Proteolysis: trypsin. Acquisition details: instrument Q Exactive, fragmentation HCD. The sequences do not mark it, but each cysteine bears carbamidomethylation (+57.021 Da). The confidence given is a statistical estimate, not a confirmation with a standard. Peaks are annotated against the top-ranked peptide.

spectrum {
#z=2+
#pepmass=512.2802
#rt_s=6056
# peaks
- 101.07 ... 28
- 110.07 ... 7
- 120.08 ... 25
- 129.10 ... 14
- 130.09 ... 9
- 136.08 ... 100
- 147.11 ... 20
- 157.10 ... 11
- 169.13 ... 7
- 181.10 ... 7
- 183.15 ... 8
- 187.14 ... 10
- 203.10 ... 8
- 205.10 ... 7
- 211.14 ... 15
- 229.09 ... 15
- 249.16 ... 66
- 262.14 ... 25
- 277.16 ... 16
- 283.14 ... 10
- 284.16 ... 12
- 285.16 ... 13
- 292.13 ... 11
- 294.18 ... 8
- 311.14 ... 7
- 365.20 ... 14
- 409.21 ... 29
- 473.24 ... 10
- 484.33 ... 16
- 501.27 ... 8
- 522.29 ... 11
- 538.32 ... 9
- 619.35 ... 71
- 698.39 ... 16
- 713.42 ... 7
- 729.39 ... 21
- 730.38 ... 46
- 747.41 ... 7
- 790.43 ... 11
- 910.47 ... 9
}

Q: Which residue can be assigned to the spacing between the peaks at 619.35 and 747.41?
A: The peaks are 128.06 apart, matching glutamine (Q) with residue mass 128.06.

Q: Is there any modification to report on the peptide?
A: No reportable modification.

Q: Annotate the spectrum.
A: 147.11 y1 | 262.14 y2 | 409.21 y3 | 522.29 y4 | 619.35 y5 | 747.41 y6 | 910.47 y7 | 277.16 b2 | 129.10 y1-18 | 130.09 y1-17 | 729.39 y6-18 | 730.38 y6-17 | 365.20 y6-18(2+) | 249.16 a2 | 183.15 internal PL-28 | 211.14 internal PL | 292.13 internal YQ | 473.24 internal PLFD | 101.07 Imm-Q | 120.08 Imm-F | 136.08 Imm-Y

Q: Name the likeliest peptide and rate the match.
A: LYQPLFDK (99%)